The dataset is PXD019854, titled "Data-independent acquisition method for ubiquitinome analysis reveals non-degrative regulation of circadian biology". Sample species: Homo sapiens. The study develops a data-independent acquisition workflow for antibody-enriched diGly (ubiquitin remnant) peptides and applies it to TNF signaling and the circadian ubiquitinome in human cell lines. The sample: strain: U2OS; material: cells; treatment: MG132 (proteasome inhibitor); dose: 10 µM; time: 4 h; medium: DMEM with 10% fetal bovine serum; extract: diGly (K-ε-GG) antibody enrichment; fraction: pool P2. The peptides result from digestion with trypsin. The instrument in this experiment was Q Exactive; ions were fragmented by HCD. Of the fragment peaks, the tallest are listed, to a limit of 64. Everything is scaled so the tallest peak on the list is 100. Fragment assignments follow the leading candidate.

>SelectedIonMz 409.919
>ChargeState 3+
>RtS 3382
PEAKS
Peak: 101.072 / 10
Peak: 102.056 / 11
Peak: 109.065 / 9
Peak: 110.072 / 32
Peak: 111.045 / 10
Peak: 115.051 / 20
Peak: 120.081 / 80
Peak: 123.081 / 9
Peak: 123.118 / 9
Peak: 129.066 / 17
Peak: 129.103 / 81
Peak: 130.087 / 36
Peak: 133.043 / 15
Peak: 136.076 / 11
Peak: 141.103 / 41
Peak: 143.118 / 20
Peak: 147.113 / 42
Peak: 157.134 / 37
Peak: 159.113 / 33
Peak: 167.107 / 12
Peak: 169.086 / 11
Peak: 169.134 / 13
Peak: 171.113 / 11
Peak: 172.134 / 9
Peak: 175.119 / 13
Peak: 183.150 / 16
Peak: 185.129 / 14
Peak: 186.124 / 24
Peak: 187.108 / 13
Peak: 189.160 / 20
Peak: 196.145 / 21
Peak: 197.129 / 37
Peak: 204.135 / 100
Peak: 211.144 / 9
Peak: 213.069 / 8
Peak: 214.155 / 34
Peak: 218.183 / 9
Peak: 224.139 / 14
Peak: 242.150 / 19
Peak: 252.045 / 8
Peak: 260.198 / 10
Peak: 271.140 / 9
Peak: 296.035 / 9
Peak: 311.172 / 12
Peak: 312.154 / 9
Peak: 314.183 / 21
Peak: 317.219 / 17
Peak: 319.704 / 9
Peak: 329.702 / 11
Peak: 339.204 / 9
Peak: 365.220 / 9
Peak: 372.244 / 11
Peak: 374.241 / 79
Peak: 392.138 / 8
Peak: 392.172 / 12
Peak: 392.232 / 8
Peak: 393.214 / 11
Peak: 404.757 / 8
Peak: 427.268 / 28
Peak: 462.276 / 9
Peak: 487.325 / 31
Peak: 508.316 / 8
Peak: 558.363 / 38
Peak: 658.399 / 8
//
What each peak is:
204.135 → y2+
129.103 → y1-H2O+
374.241 → y4+
147.113 → y1+
558.363 → y6+
130.087 → y1-NH3+
214.155 → a2+
159.113 → y3++
487.325 → y5+
427.268 → int K(gg)AL
186.124 → y2-H2O+
242.150 → b2+
317.219 → y3+
224.139 → b2-H2O+
187.108 → y2-NH3+
311.172 → b3-H2O+
101.072 → a1+
312.154 → b3-NH3+
Peptide: QISVK(gg)ALGIGK, very strong
Molecular formula: C54H98N16O16 | Calculated monoisotopic mass: 1226.7347 Da | Matched intensity: 47% | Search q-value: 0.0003 | Protein: Glucose-fructose oxidoreductase domain-containing protein 2 (GFOD2, Q3B7J2) | Protein's organism: Homo sapiens | Order taken from the database: Q1-I2, S3-K5